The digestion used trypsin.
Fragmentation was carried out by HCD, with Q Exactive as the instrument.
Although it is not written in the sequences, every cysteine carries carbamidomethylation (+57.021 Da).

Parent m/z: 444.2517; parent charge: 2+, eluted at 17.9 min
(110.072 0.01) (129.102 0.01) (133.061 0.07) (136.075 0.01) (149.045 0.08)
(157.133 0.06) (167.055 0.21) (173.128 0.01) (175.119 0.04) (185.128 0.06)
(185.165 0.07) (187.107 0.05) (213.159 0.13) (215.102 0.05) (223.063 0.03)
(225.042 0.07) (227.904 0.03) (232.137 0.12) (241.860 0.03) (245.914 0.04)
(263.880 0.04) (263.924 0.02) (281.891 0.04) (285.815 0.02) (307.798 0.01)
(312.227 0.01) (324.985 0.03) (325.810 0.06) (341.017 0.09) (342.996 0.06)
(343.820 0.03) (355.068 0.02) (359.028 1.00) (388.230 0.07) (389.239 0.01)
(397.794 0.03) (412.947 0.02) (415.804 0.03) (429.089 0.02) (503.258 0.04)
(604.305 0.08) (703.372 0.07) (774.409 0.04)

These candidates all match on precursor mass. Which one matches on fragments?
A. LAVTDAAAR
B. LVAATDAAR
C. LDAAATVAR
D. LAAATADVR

Answer A: LAVTDAAAR. Compare the matched b and y ions: 7 for A, 4 for B, 2 for C and 4 for D.

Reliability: 0.99
Fragment matches: 157.133 a2, 175.119 y1, 185.128 b2, 388.230 y4, 503.258 y5, 604.305 y6, 703.372 y7, 774.409 y8